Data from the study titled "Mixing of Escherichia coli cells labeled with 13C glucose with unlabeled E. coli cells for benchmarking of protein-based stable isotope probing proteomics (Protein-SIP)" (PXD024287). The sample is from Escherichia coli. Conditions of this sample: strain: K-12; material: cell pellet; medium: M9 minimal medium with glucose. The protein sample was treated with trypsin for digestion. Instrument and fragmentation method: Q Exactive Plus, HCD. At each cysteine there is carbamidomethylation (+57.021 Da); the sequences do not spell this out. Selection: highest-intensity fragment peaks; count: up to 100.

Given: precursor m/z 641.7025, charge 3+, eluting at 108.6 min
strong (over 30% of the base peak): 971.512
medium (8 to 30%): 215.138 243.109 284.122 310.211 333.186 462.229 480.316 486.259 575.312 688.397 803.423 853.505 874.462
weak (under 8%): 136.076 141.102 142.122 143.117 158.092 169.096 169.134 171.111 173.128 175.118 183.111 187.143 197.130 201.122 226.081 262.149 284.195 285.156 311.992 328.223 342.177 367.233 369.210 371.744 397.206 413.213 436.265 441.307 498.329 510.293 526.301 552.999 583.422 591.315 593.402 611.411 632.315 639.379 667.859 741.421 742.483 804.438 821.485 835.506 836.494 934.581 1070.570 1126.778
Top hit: LTILGINQVPADLIEASR (firm)
Explained intensity: 88%; Backbone bonds with an ion: 15 of 17; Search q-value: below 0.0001; Protein match: Glycine betaine/proline betaine transport system permease protein ProW (proW, P14176); Organism: Escherichia coli; Observed mass: 1922.086 Da
Assigned peaks: 175.118: y1; 262.149: y2; 333.186: y3; 462.229: y4; 575.312: y5; 688.397: y6; 803.423: y7; 874.462: y8; 971.512: y9; 486.259: y9^2; 1070.570: y10; 215.138: b2; 328.223: b3; 441.307: b4; 498.329: b5; 611.411: b6; 853.505: b8; 158.092: y1-NH3; 591.315: y11-NH3^2; 197.130: b2-H2O; 310.211: b3-H2O; 480.316: b5-H2O; 593.402: b6-H2O; 835.506: b8-H2O; 187.143: a2; 141.102: int PA-CO; 143.117: int LG-CO; 169.096: int PA; 171.111: int LG; 243.109: int NQ; 284.122: int PAD; 284.195: int ILG; 285.156: int GIN; 342.177: int NQV; 397.206: int PADL; 413.213: int GINQ; 510.293: int PADLI